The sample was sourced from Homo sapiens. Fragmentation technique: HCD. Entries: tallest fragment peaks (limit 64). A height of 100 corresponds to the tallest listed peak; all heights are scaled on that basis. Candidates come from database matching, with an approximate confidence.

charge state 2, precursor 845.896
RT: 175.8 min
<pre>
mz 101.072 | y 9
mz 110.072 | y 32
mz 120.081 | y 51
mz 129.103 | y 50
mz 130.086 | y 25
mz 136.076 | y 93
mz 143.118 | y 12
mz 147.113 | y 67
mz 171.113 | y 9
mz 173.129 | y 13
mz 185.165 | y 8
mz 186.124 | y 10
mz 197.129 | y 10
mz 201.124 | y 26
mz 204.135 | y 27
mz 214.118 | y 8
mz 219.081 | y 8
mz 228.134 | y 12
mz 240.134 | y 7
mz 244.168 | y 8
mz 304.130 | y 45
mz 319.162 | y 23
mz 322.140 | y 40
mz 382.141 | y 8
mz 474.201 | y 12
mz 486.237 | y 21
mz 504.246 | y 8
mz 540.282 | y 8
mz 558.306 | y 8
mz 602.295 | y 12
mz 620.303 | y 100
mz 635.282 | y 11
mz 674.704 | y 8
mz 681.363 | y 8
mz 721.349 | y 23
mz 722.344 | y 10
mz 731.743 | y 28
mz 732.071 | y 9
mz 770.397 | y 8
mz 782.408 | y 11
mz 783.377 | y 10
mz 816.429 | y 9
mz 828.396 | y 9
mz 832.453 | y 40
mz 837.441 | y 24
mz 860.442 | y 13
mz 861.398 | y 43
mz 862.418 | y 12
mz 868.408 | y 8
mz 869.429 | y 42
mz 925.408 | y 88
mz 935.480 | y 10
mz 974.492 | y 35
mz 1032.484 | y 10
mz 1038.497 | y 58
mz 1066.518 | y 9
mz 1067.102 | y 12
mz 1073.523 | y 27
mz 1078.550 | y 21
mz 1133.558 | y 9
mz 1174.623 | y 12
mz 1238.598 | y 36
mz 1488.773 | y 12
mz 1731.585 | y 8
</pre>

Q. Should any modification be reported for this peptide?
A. Yes, specifically oxidation on M9.

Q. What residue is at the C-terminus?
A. Lysine, K.

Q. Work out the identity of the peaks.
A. y1+ +K at 147.113 | y3+ +GD at 319.162 | y6+ +PGF at 620.303 | y7+ +T at 721.349 | y9+ +GM[Oxidation] at 925.408 | y10+ +L at 1038.497 | y12+ +SI at 1238.598 | b3+ +ASY at 322.140 | y1-H2O+ at 129.103 | y1-NH3+ at 130.086 | y6-H2O+ at 602.295 | y10-CH4SO+ at 974.492 | y11-H2O+ at 1133.558 | b3-H2O+ at 304.130 | b6-H2O+ at 635.282 | int. LG-CO at 143.118 | int. LG at 171.113 | int. SI-CO at 173.129 | int. SI at 201.124 | int. MS at 219.081 | int. SYM at 382.141 | int. PGFGD at 474.201 | Imm-F at 120.081 | Imm-Y at 136.076

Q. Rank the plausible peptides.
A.
  ASYMSILGM[Oxidation]TPGFGDK [98%]